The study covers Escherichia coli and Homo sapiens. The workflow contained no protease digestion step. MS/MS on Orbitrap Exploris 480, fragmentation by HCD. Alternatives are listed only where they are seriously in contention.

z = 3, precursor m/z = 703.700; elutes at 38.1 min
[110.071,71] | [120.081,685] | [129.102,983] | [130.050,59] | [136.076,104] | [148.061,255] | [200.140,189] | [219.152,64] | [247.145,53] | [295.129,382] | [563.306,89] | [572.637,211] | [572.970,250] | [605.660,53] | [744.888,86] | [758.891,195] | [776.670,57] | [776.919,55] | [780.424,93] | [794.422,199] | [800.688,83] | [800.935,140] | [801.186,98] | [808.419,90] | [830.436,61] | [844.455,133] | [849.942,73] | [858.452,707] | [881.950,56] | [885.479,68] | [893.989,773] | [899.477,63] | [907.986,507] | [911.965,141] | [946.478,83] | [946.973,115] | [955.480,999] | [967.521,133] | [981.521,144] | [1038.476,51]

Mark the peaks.
y15++: 955.480
b14++: 858.452
imm(F): 120.081
b15++: 907.986
y2: 295.129
y1: 148.061
b13++: 794.422
b2: 200.140
b16++: 981.521
y14++: 911.965
y15-NH3++: 946.973
imm(Y): 136.076
b12++: 744.888
y15-H2O++: 946.478
b14-NH3++: 849.942
b15-NH3++: 899.477
y13++: 830.436
y1-H2O: 130.050
int(VF): 247.145

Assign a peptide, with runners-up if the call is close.
AKSYNEQRIRQNVQVFE
Confidence: 0.99
Competing matches: -

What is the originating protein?
Aldo-keto reductase family 1 member C1 (AKR1C1, Q04828, Homo sapiens), residues 269 to 285; it is shared, with other genes numbering 2.